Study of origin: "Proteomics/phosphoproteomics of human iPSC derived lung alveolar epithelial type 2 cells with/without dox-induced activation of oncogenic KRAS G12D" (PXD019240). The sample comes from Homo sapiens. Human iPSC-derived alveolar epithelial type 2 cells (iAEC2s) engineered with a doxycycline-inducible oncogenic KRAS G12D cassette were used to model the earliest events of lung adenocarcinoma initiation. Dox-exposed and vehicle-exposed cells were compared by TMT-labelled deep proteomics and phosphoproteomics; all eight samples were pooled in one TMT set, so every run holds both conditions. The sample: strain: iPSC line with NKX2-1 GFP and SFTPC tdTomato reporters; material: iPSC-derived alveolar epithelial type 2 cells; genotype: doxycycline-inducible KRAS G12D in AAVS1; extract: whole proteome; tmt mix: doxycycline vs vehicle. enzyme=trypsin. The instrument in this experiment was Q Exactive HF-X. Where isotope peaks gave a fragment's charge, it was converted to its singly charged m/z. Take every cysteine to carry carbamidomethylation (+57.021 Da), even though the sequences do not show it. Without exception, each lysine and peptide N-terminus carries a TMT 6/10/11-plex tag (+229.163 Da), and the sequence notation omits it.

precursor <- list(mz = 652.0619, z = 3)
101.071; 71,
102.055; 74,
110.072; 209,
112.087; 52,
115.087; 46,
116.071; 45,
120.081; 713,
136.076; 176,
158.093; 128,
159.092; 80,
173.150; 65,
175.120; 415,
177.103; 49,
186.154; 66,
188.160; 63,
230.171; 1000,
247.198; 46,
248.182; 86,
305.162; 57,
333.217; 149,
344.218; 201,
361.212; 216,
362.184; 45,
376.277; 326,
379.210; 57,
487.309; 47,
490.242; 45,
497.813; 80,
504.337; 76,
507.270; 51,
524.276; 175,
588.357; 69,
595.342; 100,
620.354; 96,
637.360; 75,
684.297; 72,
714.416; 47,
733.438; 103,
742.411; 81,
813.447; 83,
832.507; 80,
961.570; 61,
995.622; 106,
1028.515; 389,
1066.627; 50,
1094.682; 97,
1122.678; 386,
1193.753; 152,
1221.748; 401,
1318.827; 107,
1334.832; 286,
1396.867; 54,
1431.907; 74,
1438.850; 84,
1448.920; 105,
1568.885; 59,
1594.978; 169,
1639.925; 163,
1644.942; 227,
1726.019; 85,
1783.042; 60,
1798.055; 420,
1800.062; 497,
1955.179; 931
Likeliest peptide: MYIKQVIIQGFR, 0.99
Modified residues: only the fixed ones
Formula: C86[13C]8H154N20[15N]2O20S
Calculated monoisotopic mass: 1953.1640 Da
Matched intensity: 48%
What each peak is: 101.071 = immonium Q | 112.087 = immonium R-17 | 120.081 = immonium F | 136.076 = immonium Y | 158.093 = y1-17 | 175.120 = y1 | 230.171 = tag ion | 305.162 = y2-17 | 333.217 = a1 | 361.212 = b1 | 362.184 = y3-17 | 379.210 = y3 | 490.242 = y4-17 | 497.813 = b4^2 | 507.270 = y4 | 524.276 = b2 | 620.354 = y5 | 637.360 = b3 | 733.438 = y6 | 832.507 = y7 | 1094.682 = a5 | 1122.678 = b5 | 1193.753 = a6 | 1221.748 = b6 | 1334.832 = b7